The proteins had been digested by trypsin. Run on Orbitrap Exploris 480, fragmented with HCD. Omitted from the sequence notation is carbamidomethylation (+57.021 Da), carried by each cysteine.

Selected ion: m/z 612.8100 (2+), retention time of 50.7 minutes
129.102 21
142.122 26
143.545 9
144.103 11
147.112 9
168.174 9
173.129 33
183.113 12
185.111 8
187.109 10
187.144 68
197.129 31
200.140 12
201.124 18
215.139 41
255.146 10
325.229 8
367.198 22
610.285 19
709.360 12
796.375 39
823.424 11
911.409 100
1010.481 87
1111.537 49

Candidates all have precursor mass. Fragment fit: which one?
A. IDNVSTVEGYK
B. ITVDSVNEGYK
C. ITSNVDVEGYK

Final answer: B, ITVDSVNEGYK. Matched b and y ions by option: 3 for A, 9 for B and 5 for C.

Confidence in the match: very high, 99%
Explained peaks: y8 = 911.409 | y9 = 1010.481 | a2 = 187.144 | y10 = 1111.537 | b2 = 215.139 | y7 = 796.375 | int. TV-CO = 173.129 | b2-H2O = 197.129 | y3 = 367.198 | y1-H2O = 129.102 | y5 = 610.285 | int. TV = 201.124 | int. TV-H2O = 183.113 | y6 = 709.360 | int. SV = 187.109 | y1 = 147.112